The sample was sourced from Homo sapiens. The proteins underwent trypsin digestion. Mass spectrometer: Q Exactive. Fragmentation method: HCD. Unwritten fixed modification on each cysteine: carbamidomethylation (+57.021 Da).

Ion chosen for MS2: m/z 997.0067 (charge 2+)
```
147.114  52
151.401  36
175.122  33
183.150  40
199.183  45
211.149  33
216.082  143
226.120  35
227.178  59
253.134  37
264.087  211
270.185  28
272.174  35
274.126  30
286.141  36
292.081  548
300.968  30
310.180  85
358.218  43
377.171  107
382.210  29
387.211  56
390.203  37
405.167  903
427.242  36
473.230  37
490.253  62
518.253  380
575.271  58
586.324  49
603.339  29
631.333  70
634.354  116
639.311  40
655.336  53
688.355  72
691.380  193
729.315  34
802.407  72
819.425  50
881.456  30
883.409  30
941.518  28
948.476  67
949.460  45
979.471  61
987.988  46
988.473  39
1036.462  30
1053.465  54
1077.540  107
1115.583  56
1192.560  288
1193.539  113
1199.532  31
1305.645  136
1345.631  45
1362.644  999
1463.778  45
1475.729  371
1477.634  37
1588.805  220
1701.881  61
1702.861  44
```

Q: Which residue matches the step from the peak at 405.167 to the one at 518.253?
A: A residue mass of 113.084, that of leucine or isoleucine (L/I), matches the observed gap of 113.086.

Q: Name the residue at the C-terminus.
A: K, lysine.

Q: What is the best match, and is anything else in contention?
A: CMILIGIDEEQGPQVYK
Certainty: secure

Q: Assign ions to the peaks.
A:
mz,ion
147.114,y1
310.180,y2
634.354,y5
691.380,y6
819.425,y7
948.476,y8
1077.540,y9
1192.560,y10
1305.645,y11
1362.644,y12
1475.729,y13
1588.805,y14
1701.881,y15
292.081,b2
405.167,b3
518.253,b4
631.333,b5
688.355,b6
802.407,y7-NH3
1345.631,y12-NH3
264.087,a2
377.171,a3
490.253,a4
603.339,a5
987.988,p-H2O++
988.473,p-NH3++
199.183,int. IL-CO
226.120,int. PQ
227.178,int. IL
286.141,int. GID
358.218,int. MIL
382.210,int. GPQV

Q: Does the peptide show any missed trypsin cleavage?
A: None.

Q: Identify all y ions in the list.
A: y1, y2, y5, y6, y7, y8, y9, y10, y11, y12, y13, y14 and y15.